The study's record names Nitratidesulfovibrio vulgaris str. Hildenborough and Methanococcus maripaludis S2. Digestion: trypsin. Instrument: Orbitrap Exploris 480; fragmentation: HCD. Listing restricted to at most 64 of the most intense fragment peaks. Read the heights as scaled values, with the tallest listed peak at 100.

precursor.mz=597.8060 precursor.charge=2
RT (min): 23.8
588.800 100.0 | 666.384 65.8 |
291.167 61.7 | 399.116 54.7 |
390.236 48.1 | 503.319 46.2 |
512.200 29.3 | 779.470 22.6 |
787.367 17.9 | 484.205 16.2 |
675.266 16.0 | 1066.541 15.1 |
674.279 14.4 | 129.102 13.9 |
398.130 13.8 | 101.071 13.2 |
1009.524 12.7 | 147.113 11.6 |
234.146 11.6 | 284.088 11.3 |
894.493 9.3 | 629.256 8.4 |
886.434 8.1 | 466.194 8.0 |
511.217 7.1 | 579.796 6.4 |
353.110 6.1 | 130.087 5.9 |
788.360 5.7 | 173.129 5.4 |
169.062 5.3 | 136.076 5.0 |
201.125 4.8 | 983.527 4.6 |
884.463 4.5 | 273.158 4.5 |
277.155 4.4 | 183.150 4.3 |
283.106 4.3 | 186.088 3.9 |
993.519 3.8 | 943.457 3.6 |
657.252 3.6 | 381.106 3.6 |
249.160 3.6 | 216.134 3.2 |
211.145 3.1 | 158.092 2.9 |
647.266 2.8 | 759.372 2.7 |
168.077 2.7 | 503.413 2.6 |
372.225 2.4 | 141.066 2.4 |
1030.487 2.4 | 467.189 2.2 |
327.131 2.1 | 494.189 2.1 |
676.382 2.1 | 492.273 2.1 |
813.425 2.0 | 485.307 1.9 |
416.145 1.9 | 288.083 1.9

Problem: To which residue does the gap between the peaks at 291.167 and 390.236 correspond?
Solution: That is a gap of 99.069, so it matches valine (V) (residue mass 99.068).

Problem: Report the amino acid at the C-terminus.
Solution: K, lysine.

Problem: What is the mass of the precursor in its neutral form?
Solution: 1193.597 Da [(m/z − 1.00728) × 2].

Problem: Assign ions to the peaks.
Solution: 101.071 is a1, 129.102 is y1-18, 130.087 is y1-17, 136.076 is imm Y, 147.113 is y1, 158.092 is a2, 168.077 is b2-18, 169.062 is b2-17, 186.088 is b2, 216.134 is y2-18, 234.146 is y2, 249.160 is int. LY-28, 273.158 is y3-18, 277.155 is int. LY, 283.106 is b3-18, 284.088 is b3-17, 288.083 is int. GDD, 291.167 is y3, 372.225 is y4-18, 390.236 is y4, 398.130 is b4-18, 399.116 is b4-17, 416.145 is b4, 485.307 is y5-18, 503.319 is y5, 511.217 is b5-18, 512.200 is b5-17, 588.800 is p-18^2, 666.384 is y6, 674.279 is b6-18, 675.266 is b6-17, 779.470 is y7, 787.367 is b7-18, 886.434 is b8-18, 894.493 is y8, 943.457 is b9-18, 1009.524 is y9, 1030.487 is b10-18, 1066.541 is y10

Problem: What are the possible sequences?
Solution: QGDDLYLVGSK
Confidence: 99%